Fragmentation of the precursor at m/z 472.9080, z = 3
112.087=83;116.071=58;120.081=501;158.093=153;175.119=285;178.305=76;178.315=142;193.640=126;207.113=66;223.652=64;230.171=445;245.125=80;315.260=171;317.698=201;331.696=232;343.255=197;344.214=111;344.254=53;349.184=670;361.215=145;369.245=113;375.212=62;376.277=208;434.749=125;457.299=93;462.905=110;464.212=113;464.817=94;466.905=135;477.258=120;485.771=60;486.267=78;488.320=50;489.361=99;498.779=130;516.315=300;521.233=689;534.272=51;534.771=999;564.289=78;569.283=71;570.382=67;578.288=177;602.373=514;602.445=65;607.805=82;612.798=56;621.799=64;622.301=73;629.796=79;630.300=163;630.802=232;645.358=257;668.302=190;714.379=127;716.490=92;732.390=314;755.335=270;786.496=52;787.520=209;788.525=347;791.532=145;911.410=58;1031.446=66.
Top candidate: [+229.1629]-RFESFGDSSR
Estimated probability: 99%
Close rivals: none
Backbone bonds with an ion: 8 of 9 | Measured neutral mass: 1415.702 Da | Residues the ladder does not order: F2-E3
Assigned peaks:
- y1, 175.119
- y3, 349.184
- y4, 464.212
- y5, 521.233
- y6, 668.302
- y7, 755.335
- y9, 1031.446
- b1²⁺, 193.640
- b3²⁺, 331.696
- b4²⁺, 375.212
- b6²⁺, 477.258
- b7²⁺, 534.771
- b8²⁺, 578.288
- b9²⁺, 621.799
- y1-NH3, 158.093
- y2-NH3, 245.125
- b2-NH3, 516.315
- b3-NH3, 645.358
- b4-NH3, 732.390
- b8-H2O²⁺, 569.283
- b9-H2O²⁺, 612.798
- prec-H2O³⁺, 466.905
- imm(R-NH3), 112.087
- imm(F), 120.081
- tag ion, 230.171
- b9²⁺+i, 622.301

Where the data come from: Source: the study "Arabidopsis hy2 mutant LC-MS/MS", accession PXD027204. The analysed material came from Arabidopsis thaliana. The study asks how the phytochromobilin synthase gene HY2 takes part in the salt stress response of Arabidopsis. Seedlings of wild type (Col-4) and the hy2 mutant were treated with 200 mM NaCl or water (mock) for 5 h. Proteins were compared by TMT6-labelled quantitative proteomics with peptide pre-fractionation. Protease: trypsin. Acquired on Orbitrap Fusion Lumos with HCD.